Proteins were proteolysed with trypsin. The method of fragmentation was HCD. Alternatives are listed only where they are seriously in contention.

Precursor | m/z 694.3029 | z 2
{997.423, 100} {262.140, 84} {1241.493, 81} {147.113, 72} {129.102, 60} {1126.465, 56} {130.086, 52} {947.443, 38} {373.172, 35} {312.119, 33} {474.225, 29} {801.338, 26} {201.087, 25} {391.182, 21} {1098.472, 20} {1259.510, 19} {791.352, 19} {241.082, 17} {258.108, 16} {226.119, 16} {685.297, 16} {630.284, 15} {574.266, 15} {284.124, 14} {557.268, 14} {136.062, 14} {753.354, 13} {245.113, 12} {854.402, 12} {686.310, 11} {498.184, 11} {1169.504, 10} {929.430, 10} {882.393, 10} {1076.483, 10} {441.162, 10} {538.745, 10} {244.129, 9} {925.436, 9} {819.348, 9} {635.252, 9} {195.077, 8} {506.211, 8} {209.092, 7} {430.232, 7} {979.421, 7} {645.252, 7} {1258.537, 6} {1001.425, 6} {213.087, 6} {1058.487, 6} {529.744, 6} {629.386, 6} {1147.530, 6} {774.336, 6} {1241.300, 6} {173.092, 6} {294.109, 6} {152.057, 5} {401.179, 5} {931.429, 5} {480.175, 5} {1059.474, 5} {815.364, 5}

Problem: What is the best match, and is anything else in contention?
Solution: (pyro)-QEAEGVREDEDK
How sure: 99%

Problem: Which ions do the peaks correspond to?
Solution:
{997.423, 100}[b9] {262.140, 84}[y2] {1241.493, 81}[b11] {147.113, 72}[y1] {129.102, 60}[y1-H2O] {1126.465, 56}[b10] {130.086, 52}[y1-NH3] {947.443, 38}[y8] {373.172, 35}[y3-H2O] {312.119, 33}[b3] {474.225, 29}[y8(2+)] {801.338, 26}[unknown] {201.087, 25}[internal EA] {391.182, 21}[y3] {1098.472, 20}[a10] {1259.510, 19}[unknown] {791.352, 19}[y6] {241.082, 17}[b2] {258.108, 16}[internal AEG] {226.119, 16}[unknown] {685.297, 16}[parent-H2O(2+)] {630.284, 15}[unknown] {574.266, 15}[y10(2+)] {284.124, 14}[a3] {557.268, 14}[unknown] {136.062, 14}[unknown] {753.354, 13}[b7] {245.113, 12}[y2-NH3] {854.402, 12}[a8] {686.310, 11}[unknown] {498.184, 11}[b5] {1169.504, 10}[unknown] {929.430, 10}[y8-H2O] {882.393, 10}[b8] {1076.483, 10}[y9] {441.162, 10}[b4] {538.745, 10}[y9(2+)] {244.129, 9}[y2-H2O] {925.436, 9}[unknown] {819.348, 9}[unknown] {635.252, 9}[y5] {195.077, 8}[unknown] {506.211, 8}[y4] {209.092, 7}[unknown] {430.232, 7}[unknown] {979.421, 7}[b9-H2O] {645.252, 7}[unknown] {1258.537, 6}[unknown] {1001.425, 6}[unknown] {213.087, 6}[a2] {1058.487, 6}[unknown] {529.744, 6}[y9-H2O(2+)] {629.386, 6}[unknown] {1147.530, 6}[y10] {774.336, 6}[unknown] {1241.300, 6}[unknown] {173.092, 6}[internal EA-CO] {294.109, 6}[b3-H2O] {152.057, 5}[unknown] {401.179, 5}[internal RED] {931.429, 5}[unknown] {480.175, 5}[b5-H2O] {1059.474, 5}[unknown] {815.364, 5}[unknown]

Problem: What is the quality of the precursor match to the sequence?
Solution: Referenced to the computed m/z of 694.3022, the error is +1.0 ppm.